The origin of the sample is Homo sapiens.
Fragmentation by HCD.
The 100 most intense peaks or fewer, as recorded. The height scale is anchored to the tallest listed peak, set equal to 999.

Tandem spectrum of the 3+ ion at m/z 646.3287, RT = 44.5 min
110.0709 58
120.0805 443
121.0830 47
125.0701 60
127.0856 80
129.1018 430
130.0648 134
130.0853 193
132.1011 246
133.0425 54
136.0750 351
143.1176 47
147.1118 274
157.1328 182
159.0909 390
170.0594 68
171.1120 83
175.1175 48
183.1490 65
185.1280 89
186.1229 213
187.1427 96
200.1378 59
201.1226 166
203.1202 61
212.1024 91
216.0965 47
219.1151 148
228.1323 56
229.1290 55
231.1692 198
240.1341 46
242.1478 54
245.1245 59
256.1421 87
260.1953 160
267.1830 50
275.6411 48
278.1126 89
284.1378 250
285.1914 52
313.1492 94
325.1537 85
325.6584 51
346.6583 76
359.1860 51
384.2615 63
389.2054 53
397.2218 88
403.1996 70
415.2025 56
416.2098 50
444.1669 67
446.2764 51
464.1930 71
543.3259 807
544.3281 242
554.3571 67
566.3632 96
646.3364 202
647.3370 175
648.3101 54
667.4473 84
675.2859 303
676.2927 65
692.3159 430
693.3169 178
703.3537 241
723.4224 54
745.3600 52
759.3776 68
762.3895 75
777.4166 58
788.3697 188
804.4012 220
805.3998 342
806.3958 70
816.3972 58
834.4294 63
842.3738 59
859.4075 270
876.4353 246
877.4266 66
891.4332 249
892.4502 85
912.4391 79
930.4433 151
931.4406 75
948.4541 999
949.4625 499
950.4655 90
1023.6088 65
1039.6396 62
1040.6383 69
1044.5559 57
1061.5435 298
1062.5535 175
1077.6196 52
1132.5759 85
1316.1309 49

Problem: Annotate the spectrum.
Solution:
- 147.1118: y1 +K
- 260.1953: y2 +L
- 446.2764: y3 +W
- 543.3259: y4 +P
- 703.3537: y5 +C(+57.02)
- 804.4012: y6 +T
- 891.4332: y7 +S
- 948.4541: y8 +G
- 1061.5435: y9 +I
- 1132.5759: y10 +A
- 229.1290: b2 +(+43.01)-GK
- 415.2025: b3 +W
- 692.3159: b5 +YN
- 346.6583: b5^2
- 805.3998: b6 +L
- 403.1996: b6^2
- 876.4353: b7 +A
- 129.1018: y1-18
- 130.0853: y1-17
- 930.4433: y8-18
- 212.1024: b2-17
- 675.2859: b5-17
- 788.3697: b6-17
- 859.4075: b7-17
- 143.1176: int IG-28
- 157.1328: int LA-28
- 171.1120: int IG
- 185.1280: int LA
- 200.1378: int NL-28
- 228.1323: int NL
- 242.1478: int AIG
- 256.1421: int PW-28
- 278.1126: int YN
- 284.1378: int PW
- 397.2218: int PWL
- 444.1669: int C(+57.02)PW
- 464.1930: int WYN
- 133.0425: imm(C(cam))
- 136.0750: imm(Y)
- 159.0909: imm(W)
- 544.3281: y4 iso1
- 676.2927: b5-17 iso1
- 693.3169: b5 iso1
- 806.3958: b6 iso1
- 931.4406: y8-18 iso1
- 949.4625: y8 iso1
- 950.4655: y8 iso2
- 1062.5535: y9 iso1

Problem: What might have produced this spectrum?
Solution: (+43.01)-GKWYNLAIGSTC(+57.02)PWLK
Match confidence: 99%
Could also be: none

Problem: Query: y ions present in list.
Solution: y1, y2, y3, y4, y5, y6, y7, y8, y9 and y10.

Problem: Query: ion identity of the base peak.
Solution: At m/z 948.4541: y8, corresponding to the last 8 residues (GSTCPWLK), charge 1+.